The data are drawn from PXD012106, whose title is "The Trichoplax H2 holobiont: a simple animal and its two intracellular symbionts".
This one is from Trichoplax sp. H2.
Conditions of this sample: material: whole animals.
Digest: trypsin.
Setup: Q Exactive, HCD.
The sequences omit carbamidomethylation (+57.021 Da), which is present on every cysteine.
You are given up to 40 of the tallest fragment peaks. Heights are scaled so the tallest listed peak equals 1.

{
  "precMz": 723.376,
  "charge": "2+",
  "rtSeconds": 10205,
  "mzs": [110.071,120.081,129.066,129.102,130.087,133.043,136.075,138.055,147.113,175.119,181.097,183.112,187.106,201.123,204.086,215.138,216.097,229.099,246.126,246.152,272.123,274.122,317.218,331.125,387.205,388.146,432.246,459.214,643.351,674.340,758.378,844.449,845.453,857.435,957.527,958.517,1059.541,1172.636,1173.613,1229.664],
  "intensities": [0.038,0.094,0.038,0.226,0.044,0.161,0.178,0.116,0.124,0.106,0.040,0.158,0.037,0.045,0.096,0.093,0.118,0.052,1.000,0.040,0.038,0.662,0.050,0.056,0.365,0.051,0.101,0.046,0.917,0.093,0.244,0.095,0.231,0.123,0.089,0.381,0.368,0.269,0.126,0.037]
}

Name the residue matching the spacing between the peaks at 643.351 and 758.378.
That is a gap of 115.027, so it matches aspartate (D) (residue mass 115.027).

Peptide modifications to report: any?
Nope.

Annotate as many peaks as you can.
175.12: y1+ +R
643.35: y6+
758.38: y7+ +D
1059.54: y10+ +TTV
274.12: b2+ +CL
387.21: b3+ +L
133.04: a1+
246.13: a2+
183.11: internal-TV-H2O
201.12: internal-TV
215.14: internal-LT
216.10: internal-NT

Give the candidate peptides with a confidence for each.
CLLTTVDPNTGVR
Conf.: 0.99

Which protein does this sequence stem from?
MOSC domain-containing protein (TRIADDRAFT_24819, B3RWG5, Trichoplax adhaerens), residues 256 to 268.

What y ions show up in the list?
y1, y6, y7 and y10.

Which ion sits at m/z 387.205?
The signal at m/z 387.205 is annotated b3+: the first 3 residues (CLL), charge 1+.

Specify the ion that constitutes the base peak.
The signal at m/z 246.126 is annotated a2+: the first 2 residues (CL), charge 1+, minus CO.